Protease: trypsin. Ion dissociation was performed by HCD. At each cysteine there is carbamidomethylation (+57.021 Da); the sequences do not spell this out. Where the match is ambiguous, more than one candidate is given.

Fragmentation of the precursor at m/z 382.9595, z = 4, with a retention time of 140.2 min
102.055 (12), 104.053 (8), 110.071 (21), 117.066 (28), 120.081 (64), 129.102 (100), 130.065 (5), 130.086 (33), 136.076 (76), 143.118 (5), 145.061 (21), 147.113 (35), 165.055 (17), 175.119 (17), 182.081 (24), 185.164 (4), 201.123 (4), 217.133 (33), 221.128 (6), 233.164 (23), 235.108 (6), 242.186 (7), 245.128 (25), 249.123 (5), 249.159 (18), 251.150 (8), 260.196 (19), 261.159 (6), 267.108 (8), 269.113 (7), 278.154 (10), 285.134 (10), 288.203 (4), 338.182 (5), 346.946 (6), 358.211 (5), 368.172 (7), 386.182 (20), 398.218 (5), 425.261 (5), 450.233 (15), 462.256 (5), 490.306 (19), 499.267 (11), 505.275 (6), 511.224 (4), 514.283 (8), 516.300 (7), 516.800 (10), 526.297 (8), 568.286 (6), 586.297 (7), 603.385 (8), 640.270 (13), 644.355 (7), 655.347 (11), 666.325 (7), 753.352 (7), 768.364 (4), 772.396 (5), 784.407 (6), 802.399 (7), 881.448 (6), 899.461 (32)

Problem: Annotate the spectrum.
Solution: y1 (147.113); y2 (260.196); y4 (526.297); y5 (655.347); y6 (802.399); y7 (899.461); y7^2 (450.233); y8^2 (514.283); y10^2 (644.355); y11^3 (462.256); y11^4 (346.946); b2 (145.061); y1-H2O (129.102); y1-NH3 (130.086); y2-H2O (242.186); y7-H2O (881.448); y8-H2O^2 (505.275); a2 (117.066); internal PFI (358.211); internal PFEHE (640.270); internal PFEHEI (753.352); E immonium (102.055); H immonium (110.071); F immonium (120.081)

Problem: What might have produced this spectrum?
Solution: GSPFIKPFEHEIK
Probability: 0.99
Alternatives: -